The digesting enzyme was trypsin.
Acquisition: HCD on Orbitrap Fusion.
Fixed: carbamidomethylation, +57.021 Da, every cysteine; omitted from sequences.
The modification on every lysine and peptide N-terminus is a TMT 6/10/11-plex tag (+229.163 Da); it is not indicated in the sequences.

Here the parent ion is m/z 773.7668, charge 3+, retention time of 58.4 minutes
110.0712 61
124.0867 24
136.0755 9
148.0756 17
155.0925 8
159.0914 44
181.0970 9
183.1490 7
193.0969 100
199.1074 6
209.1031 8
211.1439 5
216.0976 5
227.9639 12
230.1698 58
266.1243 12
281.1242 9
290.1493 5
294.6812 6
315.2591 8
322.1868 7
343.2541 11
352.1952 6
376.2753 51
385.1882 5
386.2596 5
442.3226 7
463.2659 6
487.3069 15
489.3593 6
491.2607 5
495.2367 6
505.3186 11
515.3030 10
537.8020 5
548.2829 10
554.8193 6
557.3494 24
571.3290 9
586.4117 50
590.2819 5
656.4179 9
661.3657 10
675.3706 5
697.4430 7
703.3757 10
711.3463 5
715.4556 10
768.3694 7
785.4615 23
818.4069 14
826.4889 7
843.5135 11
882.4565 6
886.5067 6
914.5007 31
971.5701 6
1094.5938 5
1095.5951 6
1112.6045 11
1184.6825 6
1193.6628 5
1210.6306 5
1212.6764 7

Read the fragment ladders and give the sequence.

With a charge of 3+, the precursor at m/z 773.7668 amounts to 2318.279 Da as a neutral molecule.

In the y series, reading runs from the C-terminus and begins at water plus a proton (19.018):
y1 376.2753: +357.2575 = K(+229.16)
y2 489.3593: +113.0840 = L/I
y3 586.4117: +97.0524 = P
y4 715.4556: +129.0439 = E
y5 843.5135: +128.0579 = Q
y6 971.5701: +128.0566 = Q
Between the last y ion and the whole peptide (MH+): 1347.72 = a gap, not read here

b series, reading in from the N-terminus, initial value a proton (1.007):
b1 343.2541: +342.2468 = L/I with the terminal +229.16
b2 442.3226: +99.0685 = V
b3 557.3494: +115.0268 = D
b4 656.4179: +99.0685 = V
b5 785.4615: +129.0436 = E
b6 914.5007: +129.0392 = E
b8 1112.6045: +198.1038 = perhaps P + T (order unknown)

b 1112.6045 plus y 971.5701 differs from the neutral mass plus two protons by 236.12 = perhaps H + V (order unknown)

So far the sequence reads LVDVEE[gap 198.1038][gap 236.12]QQEPLK, with masses in place of the unread parts. L stands for leucine or isoleucine, which have the same mass.

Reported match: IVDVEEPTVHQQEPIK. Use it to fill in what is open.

Gap 198.1038 -> PT (198.100)
Gap 236.12 -> VH (236.127)
The peptide's calculated mass is 2318.289 Da.

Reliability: 0.99
Ion assignments:
m/z 110.0712: imm H
m/z 230.1698: whole tag
m/z 315.2591: a(1)
m/z 343.2541: b(1)
m/z 376.2753: y(1)
m/z 442.3226: b(2)
m/z 489.3593: y(2)
m/z 554.8193: y(7)(2+)
m/z 557.3494: b(3)
m/z 586.4117: y(3)
m/z 656.4179: b(4)
m/z 697.4430: y(4)-H2O
m/z 715.4556: y(4)
m/z 785.4615: b(5)
m/z 826.4889: y(5)-NH3
m/z 843.5135: y(5)
m/z 886.5067: a(6)
m/z 914.5007: b(6)
m/z 971.5701: y(6)
m/z 1094.5938: b(8)-H2O
m/z 1095.5951: b(8)-H2O iso1
m/z 1112.6045: b(8)
m/z 1193.6628: b(9)-H2O